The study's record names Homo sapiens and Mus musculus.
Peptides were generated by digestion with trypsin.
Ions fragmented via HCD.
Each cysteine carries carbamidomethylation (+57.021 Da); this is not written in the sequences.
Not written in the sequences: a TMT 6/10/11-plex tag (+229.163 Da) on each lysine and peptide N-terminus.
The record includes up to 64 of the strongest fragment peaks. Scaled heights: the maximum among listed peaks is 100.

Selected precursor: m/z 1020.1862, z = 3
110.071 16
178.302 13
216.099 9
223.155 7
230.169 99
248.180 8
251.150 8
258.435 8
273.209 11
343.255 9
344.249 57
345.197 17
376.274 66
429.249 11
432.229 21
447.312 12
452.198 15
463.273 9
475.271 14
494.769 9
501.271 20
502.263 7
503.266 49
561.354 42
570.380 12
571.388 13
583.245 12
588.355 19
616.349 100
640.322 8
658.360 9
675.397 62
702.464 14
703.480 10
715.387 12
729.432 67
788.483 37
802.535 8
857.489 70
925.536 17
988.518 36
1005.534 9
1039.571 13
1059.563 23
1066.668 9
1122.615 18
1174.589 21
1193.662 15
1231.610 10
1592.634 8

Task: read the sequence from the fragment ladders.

Precursor (3+) at m/z 1020.1862: neutral mass 3057.537 Da.

y ladder from the C-terminus, baseline water + proton = 19.018:
y1 376.274: +357.256 = K(+229.16)
y3 561.354: +185.080 = a gap (could be A + N, or G + Q, in either order)
y4 675.397: +114.043 = N
y5 788.483: +113.086 = L/I
y6 925.536: +137.053 = H
y7 1039.571: +114.035 = N
Beyond the last y ion, up to the whole peptide (MH+): 2018.97 = a gap, not read here

Here is the b series, read from the N-terminus and starting from a proton (1.007):
b1 345.197: +344.190 = D with the terminal +229.16
b2 432.229: +87.032 = S
b3 503.266: +71.037 = A
b4 616.349: +113.083 = L/I
b5 729.432: +113.083 = L/I
b6 857.489: +128.057 = Q
b7 988.518: +131.029 = M
b8 1059.563: +71.045 = A
b9 1174.589: +115.026 = D
b10 1231.610: +57.021 = G

b 1231.610 plus y 1039.571 differs from the neutral mass plus two protons by 788.37 = a gap, not read here

Reading, N- to C-terminus: DSALLQMADG(788.37 Da)NHLN(185.080 Da)K (unresolved stretches are given as masses). Leu and Ile weigh the same, so both are written L.

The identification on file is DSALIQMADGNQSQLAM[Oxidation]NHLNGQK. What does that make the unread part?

NQSQLAM[Oxidation] weighs 788.349, for the gap of 788.37.
GQ weighs 185.080, for the gap of 185.080.
Peptide mass: 3057.538 Da (calculated).

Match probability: 99%
Marked peaks: 616.349 b4; 230.169 tag ion; 857.489 b6; 729.432 b5; 376.274 y1; 675.397 y4; 503.266 b3; 561.354 y3; 788.483 y5; 988.518 b7; 1059.563 b8; 1174.589 b9; 432.229 b2; 588.355 a4; 1122.615 y8-CH4SO; 345.197 b1; 925.536 y6; 110.071 immonium H; 1193.662 y9-CH4SO; 475.271 a3; 1039.571 y7; 1231.610 b10; 216.099 internal-QS; 658.360 y4-NH3; 463.273 y6 2+; 251.150 internal-HL; 223.155 internal-HL-CO